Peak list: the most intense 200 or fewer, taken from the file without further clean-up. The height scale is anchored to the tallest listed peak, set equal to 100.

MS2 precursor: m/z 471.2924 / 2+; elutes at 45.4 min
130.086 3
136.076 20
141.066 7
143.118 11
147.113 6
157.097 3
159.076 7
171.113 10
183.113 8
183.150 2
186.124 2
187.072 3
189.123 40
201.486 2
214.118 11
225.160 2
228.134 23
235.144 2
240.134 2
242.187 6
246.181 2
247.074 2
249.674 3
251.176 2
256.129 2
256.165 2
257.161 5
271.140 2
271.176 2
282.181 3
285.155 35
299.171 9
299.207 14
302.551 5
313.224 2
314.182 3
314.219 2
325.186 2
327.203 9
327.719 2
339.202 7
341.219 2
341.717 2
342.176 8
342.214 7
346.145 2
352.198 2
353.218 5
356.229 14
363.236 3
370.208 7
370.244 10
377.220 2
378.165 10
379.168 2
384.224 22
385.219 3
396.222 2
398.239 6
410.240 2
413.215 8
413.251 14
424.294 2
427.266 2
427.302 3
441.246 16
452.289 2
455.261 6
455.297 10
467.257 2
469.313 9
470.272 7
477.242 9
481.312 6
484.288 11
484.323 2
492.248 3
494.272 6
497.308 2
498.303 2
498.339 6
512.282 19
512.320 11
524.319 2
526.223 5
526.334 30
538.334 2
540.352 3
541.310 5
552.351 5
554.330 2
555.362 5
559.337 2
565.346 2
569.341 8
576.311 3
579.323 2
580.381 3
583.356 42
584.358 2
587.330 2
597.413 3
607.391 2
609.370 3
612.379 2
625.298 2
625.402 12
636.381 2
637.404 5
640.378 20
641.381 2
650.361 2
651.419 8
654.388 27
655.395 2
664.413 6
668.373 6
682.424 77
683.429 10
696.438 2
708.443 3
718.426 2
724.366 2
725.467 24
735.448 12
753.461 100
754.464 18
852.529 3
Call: LKGGVAVGAVA
Reliability: high, 99%
Mods: none
Molecular formula: C42H76N12O12
Calculated monoisotopic mass: 940.5706 Da
Mass error: -0.3 ppm
Bonds covered: 9 of 10
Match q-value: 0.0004
Protein: Sedoheptulose-1,7-bisphosphatase, chloroplastic (KK1_020103, A0A151U993)
Organism: Cajanus cajan
Order not fixed by the main ion series: L1-K2
Fragment ions:
m/z 189.123: y2
m/z 242.187: b2
m/z 299.207: b3
m/z 356.229: b4
m/z 455.297: b5
m/z 526.334: b6
m/z 625.402: b7
m/z 682.424: b8
m/z 341.717: b8++
m/z 753.461: b9
m/z 852.529: b10
m/z 171.113: y2-H2O
m/z 299.171: y4-H2O
m/z 225.160: b2-NH3
m/z 282.181: b3-NH3
m/z 339.202: b4-NH3
m/z 607.391: b7-H2O
m/z 664.413: b8-H2O
m/z 735.448: b9-H2O
m/z 427.302: a5
m/z 498.339: a6
m/z 725.467: a9
m/z 214.118: int(GGV)
m/z 228.134: int(GVA)
m/z 285.155: int(GGVA)
m/z 327.203: int(GVAV)
m/z 342.214: int(KGGV)
m/z 683.429: b8 M+1
m/z 754.464: b9 M+1
Probable second peptide in the scan: SSVHDVVLVGGSTR (3+, m/z 471.59): y5 477.242, b5 526.223, y6 576.311, b6 625.298, b7 724.366

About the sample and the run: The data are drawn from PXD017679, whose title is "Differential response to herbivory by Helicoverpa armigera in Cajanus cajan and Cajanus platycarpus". The specimen is from Cajanus cajan. Recorded for this sample: material: leaf. Digestion enzyme: trypsin. Acquisition instrument: Q Exactive HF.